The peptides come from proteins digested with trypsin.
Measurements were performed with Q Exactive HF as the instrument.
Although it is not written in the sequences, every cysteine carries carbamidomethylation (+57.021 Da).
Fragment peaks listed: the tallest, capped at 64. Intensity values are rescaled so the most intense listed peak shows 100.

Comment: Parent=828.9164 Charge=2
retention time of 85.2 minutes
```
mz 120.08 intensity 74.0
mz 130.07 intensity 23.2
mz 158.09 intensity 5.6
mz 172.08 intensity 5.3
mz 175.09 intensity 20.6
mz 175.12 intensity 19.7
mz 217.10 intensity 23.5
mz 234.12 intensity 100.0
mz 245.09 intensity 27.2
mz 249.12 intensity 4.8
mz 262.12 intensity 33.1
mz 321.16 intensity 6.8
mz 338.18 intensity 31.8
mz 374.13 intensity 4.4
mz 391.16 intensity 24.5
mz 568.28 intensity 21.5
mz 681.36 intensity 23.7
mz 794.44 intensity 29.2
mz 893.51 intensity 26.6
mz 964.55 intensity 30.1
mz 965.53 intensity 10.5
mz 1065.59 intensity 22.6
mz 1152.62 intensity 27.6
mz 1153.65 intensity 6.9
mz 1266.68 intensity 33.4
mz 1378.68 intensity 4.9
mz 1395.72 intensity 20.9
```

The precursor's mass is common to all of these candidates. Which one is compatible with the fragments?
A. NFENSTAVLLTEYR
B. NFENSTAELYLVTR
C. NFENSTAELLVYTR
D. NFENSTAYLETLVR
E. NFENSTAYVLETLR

Candidate A. b and y ions matched in the spectrum: 13 for A, 9 for B, 9 for C, 9 for D and 9 for E.

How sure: very high
Peak annotations:
* 120.08 = imm. F
* 158.09 = y(1)-NH3+
* 175.12 = y(1)+
* 234.12 = a(2)+
* 245.09 = b(2)-NH3+
* 262.12 = b(2)+
* 321.16 = y(2)-NH3+
* 338.18 = y(2)+
* 374.13 = b(3)-NH3+
* 391.16 = b(3)+
* 568.28 = y(4)+
* 681.36 = y(5)+
* 794.44 = y(6)+
* 893.51 = y(7)+
* 964.55 = y(8)+
* 1065.59 = y(9)+
* 1152.62 = y(10)+
* 1266.68 = y(11)+
* 1378.68 = y(12)-NH3+
* 1395.72 = y(12)+